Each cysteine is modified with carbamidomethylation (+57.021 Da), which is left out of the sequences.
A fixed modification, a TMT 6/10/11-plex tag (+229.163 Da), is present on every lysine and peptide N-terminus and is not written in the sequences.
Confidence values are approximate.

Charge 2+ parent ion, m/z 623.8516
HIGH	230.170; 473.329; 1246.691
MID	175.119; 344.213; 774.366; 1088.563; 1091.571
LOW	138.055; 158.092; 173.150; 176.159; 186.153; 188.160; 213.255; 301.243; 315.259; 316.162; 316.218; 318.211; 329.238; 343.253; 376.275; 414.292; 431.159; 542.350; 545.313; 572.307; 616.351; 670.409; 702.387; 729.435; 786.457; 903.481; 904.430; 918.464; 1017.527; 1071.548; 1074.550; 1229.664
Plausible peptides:
1. VSEALGQGTR | good
Molecular formula: C49[13C]4H92N15[15N]O18 | Monoisotopic mass: 1245.6880 Da | Precursor error: +0.5 ppm | Bonds covered: 6 of 9 | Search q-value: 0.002 | Protein match: Dermokine (DMKN, Q6E0U4) | Residues: 67-76 | Taxon: Homo sapiens | Measured neutral mass: 1245.689 Da
Marked peaks: y1-NH3 at 158.09, y1 at 175.12, intact tag at 230.17, a1 at 301.24, y3-NH3 at 316.16, b1 at 329.24, b3 at 545.31, b4 at 616.35, y7 at 702.39, b5 at 729.44, b6 at 786.46, y9 at 918.46, prec at 1246.69

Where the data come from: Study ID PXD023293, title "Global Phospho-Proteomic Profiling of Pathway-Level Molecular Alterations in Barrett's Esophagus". Species: Homo sapiens. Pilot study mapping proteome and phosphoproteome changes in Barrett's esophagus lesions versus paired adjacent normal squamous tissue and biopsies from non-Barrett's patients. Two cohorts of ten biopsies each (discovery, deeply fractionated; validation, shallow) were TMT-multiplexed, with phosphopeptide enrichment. Sample details: material: esophageal biopsy; multiplexed: Barrett's esophagus, paired adjacent normal and non-Barrett's control biopsies. Digestion: trypsin. Spectra from Q Exactive HF-X. Note that fragments of known charge are reported as if singly charged.